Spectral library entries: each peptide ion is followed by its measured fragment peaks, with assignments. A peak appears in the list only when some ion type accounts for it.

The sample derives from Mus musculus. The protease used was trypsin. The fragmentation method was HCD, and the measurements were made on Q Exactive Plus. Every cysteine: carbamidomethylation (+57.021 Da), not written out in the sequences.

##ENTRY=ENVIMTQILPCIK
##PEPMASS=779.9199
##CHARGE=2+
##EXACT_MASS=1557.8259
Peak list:
129.1025[8%] [y1-H2O];
130.0862[3%] [y1-NH3];
147.1131[5%] [y1];
183.1497[6%] [internal LP-CO];
211.1442[2%] [internal LP];
216.0979[4%] [a2];
226.0820[18%] [b2-H2O];
230.1145[3%] [internal TQ];
242.1500[2%] [internal QI];
244.0925[50%] [b2];
258.0899[15%] [internal PC];
260.1970[6%] [y2];
315.1670[2%] [a3];
325.1508[19%] [b3-H2O];
343.1606[40%] [b3];
343.1964[5%] [internal TQI];
361.1535[5%] [internal MTQ];
371.1760[12%] [internal LPC];
420.2282[6%] [y3];
438.2356[7%] [b4-H2O];
456.2421[8%] [b4];
474.2375[7%] [internal IMTQ];
517.2801[100%] [y4];
630.3647[20%] [y5];
743.4478[12%] [y6];
854.4767[3%] [y7-NH3];
871.5093[7%] [y7];
929.4686[2%] [b8];
972.5585[22%] [y8];
1085.5933[3%] [y9-H2O];
1103.5989[26%] [y9];
1216.6774[14%] [y10]
$$$$
ID confidence: confident

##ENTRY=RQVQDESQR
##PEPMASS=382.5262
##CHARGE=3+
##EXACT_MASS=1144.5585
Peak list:
84.0450[27%] [immonium E-H2O];
101.0716[17%] [immonium Q];
102.0556[7%] [immonium E];
112.0873[8%] [immonium R-NH3];
157.1086[3%] [y1-H2O];
158.0926[11%] [y1-NH3];
175.1193[100%] [y1];
285.1676[12%] [b2];
303.1790[3%] [y2];
356.2399[7%] [a3];
384.2354[12%] [b3];
390.2093[11%] [y3];
501.2420[3%] [y4-H2O];
512.2941[3%] [b4];
519.2502[3%] [y4];
634.2806[8%] [y5]
$$$$
ID confidence: confident

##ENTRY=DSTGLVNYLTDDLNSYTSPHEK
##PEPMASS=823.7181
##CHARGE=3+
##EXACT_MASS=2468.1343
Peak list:
175.0712[23%] [a2];
203.0659[19%] [b2];
214.1182[34%] [internal VN];
215.1389[14%] [internal LT];
235.1194[16%] [internal PH];
250.1176[37%] [internal NY-CO];
254.1496[12%] [internal TGL-H2O];
272.1595[25%] [internal TGL];
278.1133[33%] [internal NY];
286.1033[41%] [b3-H2O];
332.1086[22%] [internal TDD];
343.1243[60%] [b4-H2O];
361.1340[29%] [b4];
377.1816[38%] [internal VNY];
391.1965[28%] [internal NYL];
413.2137[28%] [y3];
445.1908[16%] [internal LTDD];
446.2265[18%] [a5];
456.2094[23%] [b5-H2O];
474.2187[35%] [b5];
492.2514[12%] [y4-H2O];
510.2661[100%] [y4];
597.2974[44%] [y5];
698.3448[71%] [y6];
861.4100[47%] [y7];
948.4397[76%] [y8];
1045.4552[18%] [y9-NH3];
1062.4817[70%] [y9];
1175.5675[29%] [y10];
1290.5964[27%] [y11];
1405.6222[42%] [y12];
1488.6609[12%] [y13-H2O];
1489.6461[19%] [y13-NH3];
1506.6696[82%] [y13];
1619.7484[30%] [y14]
$$$$
ID confidence: confident

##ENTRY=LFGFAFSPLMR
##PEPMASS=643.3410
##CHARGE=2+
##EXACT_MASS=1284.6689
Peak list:
104.0530[5%] [immonium M];
120.0809[100%] [immonium F];
175.1188[14%] [y1];
177.1023[7%] [internal FG-CO];
183.1500[2%] [internal PL-CO];
191.1178[3%] [internal FA-CO];
205.0974[11%] [internal FG];
211.1440[1%] [internal PL];
219.1127[3%] [internal FA];
233.1645[62%] [a2];
235.1067[2%] [internal FS];
261.1595[23%] [b2];
276.1338[7%] [internal GFA];
289.1339[1%] [y2-NH3];
318.1807[20%] [b3];
352.1664[6%] [internal FGF];
419.2422[1%] [y3];
423.2032[4%] [internal FGFA];
499.2715[8%] [y4-NH3];
516.2970[14%] [y4];
586.3004[2%] [y5-NH3];
603.3275[22%] [y5];
750.3947[40%] [y6];
821.4316[50%] [y7];
968.5029[13%] [y8];
1025.5223[77%] [y9]
$$$$
ID confidence: confident

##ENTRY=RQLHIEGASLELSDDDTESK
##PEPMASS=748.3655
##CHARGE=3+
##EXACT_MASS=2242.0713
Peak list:
173.1284[16%] [internal SL-CO];
187.0702[4%] [internal EG];
201.1232[21%] [internal SL];
215.1390[14%] [internal IE-CO];
234.1444[34%] [y2];
243.1330[13%] [internal IE];
268.1581[15%] [b4++];
312.1548[4%] [internal SLE-H2O];
324.7001[13%] [b5++];
330.1655[5%] [internal SLE];
345.1769[5%] [y3-H2O];
370.2540[6%] [a3];
389.2213[23%] [b6++];
398.2490[13%] [b3];
417.7316[39%] [b7++];
453.2496[35%] [b8++];
464.2344[26%] [y4];
487.7614[65%] [b9-H2O++];
496.7659[44%] [b9++];
535.3096[82%] [b4];
544.3022[18%] [b10-H2O++];
579.2578[25%] [y5];
617.8279[29%] [b11++];
620.3966[6%] [a5];
648.3945[32%] [b5];
694.2842[24%] [y6];
777.4351[22%] [b6];
809.3148[32%] [y7];
834.4553[5%] [b7];
878.3442[12%] [y8-H2O];
896.3440[100%] [y8];
905.4900[23%] [b8];
974.5171[20%] [b9-H2O];
991.4130[4%] [y9-H2O];
992.5265[16%] [b9];
1009.4277[81%] [y9];
1105.6077[14%] [b10];
1120.4648[17%] [y10-H2O];
1138.4764[54%] [y10];
1234.6489[22%] [b11];
1251.5610[18%] [y11];
1338.5992[20%] [y12];
1466.6462[14%] [y14]
$$$$
ID confidence: confident